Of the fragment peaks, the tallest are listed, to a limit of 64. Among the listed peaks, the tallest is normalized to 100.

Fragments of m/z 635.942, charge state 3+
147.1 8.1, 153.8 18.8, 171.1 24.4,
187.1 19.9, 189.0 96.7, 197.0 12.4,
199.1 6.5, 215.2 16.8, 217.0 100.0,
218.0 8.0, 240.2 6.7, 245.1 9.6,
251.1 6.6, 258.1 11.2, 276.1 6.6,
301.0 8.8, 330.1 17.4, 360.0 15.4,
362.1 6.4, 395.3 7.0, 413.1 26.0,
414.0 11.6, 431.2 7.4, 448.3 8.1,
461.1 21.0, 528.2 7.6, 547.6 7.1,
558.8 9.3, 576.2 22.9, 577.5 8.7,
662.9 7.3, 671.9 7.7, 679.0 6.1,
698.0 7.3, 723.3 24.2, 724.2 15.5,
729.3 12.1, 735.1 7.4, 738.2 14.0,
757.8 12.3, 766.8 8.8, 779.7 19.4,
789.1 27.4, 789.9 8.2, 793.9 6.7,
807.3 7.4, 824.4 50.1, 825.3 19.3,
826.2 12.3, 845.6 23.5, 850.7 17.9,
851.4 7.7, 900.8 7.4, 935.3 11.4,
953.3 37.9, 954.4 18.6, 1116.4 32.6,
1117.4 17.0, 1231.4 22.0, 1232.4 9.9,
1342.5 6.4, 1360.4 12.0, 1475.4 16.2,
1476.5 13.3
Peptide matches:
1. SELTDEDYETFYHEK (confidence 99%)
Mods: none; Elemental formula: C84H116N18O33; Monoisotopic mass: 1904.7952 Da; Matched intensity: 65%; Cleavages seen: 12 of 14; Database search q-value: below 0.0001; Protein match: Chaperone protein HtpG (htpG, D6GTD1); Location: 244-258; Species: Filifactor alocis; Observed mass: 1904.804 Da; Stretches of unproven order: S1-E2, Y8-E9
Assignments: 147.1 = y1; 189.0 = a2; 199.1 = b2-H2O; 217.0 = b2; 258.1 = y2-H2O; 276.1 = y2; 330.1 = b3; 362.1 = y5^2; 413.1 = y3; 431.2 = b4; 528.2 = b5-H2O; 558.8 = y8^2; 576.2 = y4; 671.9 = y10-H2O^2; 723.3 = y5; 729.3 = y11-H2O^2; 738.2 = y11^2 or b12-H2O^2; 789.1 = y12^2; 824.4 = y6; 825.3 = y6 M+1; 845.6 = y13^2; 900.8 = y14-H2O^2; 935.3 = y7-H2O or b8-H2O; 953.3 = b8 or y7; 1116.4 = y8; 1117.4 = y8 M+1; 1231.4 = y9; 1232.4 = y9 M+1; 1342.5 = y10-H2O; 1360.4 = y10; 1475.4 = y11; 1476.5 = y11 M+1

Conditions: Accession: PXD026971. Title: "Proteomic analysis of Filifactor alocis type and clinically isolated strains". The specimen is from Filifactor alocis. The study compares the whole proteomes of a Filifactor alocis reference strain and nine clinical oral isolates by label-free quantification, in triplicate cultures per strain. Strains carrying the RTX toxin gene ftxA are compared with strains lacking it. Digest: trypsin. Fragmentation was carried out by HCD, with Orbitrap Fusion as the instrument. Fragment tolerance: 0.5 m/z.